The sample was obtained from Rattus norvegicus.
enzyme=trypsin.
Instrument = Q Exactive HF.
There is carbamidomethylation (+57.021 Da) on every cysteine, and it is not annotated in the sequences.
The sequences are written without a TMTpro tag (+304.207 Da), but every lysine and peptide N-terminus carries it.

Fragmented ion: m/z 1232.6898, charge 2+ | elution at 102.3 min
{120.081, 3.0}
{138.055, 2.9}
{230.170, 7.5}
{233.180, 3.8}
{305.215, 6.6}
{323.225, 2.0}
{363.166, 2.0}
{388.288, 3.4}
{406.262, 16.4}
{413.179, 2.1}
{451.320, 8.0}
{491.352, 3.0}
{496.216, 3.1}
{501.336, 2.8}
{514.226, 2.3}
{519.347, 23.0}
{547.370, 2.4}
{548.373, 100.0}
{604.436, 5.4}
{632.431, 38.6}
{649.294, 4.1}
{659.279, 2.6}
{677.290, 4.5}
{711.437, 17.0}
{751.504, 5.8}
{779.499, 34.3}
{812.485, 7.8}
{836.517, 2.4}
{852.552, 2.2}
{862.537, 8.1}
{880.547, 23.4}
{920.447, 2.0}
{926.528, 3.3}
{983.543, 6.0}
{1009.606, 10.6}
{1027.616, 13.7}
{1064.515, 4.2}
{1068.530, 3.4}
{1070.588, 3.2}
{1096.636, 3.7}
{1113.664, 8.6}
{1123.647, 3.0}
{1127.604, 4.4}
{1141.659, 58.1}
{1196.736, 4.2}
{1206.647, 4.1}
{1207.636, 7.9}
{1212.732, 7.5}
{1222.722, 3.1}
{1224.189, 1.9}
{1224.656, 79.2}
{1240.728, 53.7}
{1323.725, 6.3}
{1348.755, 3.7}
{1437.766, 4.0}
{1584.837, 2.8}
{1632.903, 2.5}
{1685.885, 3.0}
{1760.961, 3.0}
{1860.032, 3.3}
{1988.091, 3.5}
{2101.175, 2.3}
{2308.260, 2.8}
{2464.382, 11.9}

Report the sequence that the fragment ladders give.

The precursor ion at m/z 1232.6898 carries charge 2+, so its neutral mass is 2463.365 Da.

y series (read from the C-terminus; start 19.018, water plus a proton):
y1 451.320: +432.302 = K(+304.21)
y2 548.373: +97.053 = P
y3 711.437: +163.064 = Y
y4 812.485: +101.048 = T
y5 926.528: +114.043 = N
y6 983.543: +57.015 = G
y7 1070.588: +87.045 = S
y8 1127.604: +57.016 = G
y9 1224.656: +97.052 = P
y10 1323.725: +99.069 = V
y11 1437.766: +114.041 = N
y12 1584.837: +147.071 = F
y13 1685.885: +101.048 = T
From the final y ion to the full peptide (MH+): 778.49 = a gap that this step does not resolve

b-ion series, N-terminus onward, starting at 1.007 (a proton):
b1 406.262: +405.255 = T with the terminal +304.21
b2 519.347: +113.085 = L/I
b3 632.431: +113.084 = L/I
b4 779.499: +147.068 = F
b5 880.547: +101.048 = T
b6 1027.616: +147.069 = F
b7 1141.659: +114.043 = N
b8 1240.728: +99.069 = V

The spectrum is assigned to TLLFTFNVPGSGNTYPK, calculated mass 2463.366 Da. The ladders do not distinguish L from I.

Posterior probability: 0.99
Matched peaks: 120.081 -> immonium F; 305.215 -> cleaved tag; 363.166 -> int. TFN; 406.262 -> b1; 413.179 -> int. PGSGN; 451.320 -> y1; 491.352 -> a2; 501.336 -> b2-18; 514.226 -> int. PGSGNT; 519.347 -> b2; 548.373 -> y2; 604.436 -> a3; 632.431 -> b3; 711.437 -> y3; 751.504 -> a4; 779.499 -> b4; 812.485 -> y4; 852.552 -> a5; 862.537 -> b5-18; 880.547 -> b5; 926.528 -> y5; 983.543 -> y6; 1009.606 -> b6-18; 1027.616 -> b6; 1070.588 -> y7; 1113.664 -> a7; 1123.647 -> b7-18; 1127.604 -> y8; 1141.659 -> b7; 1206.647 -> y9-18; 1207.636 -> y9-17; 1212.732 -> a8; 1222.722 -> b8-18; 1224.189 -> prec-17^2+; 1224.656 -> y9; 1240.728 -> b8; 1323.725 -> y10; 1437.766 -> y11; 1584.837 -> y12; 1685.885 -> y13; 2464.382 -> prec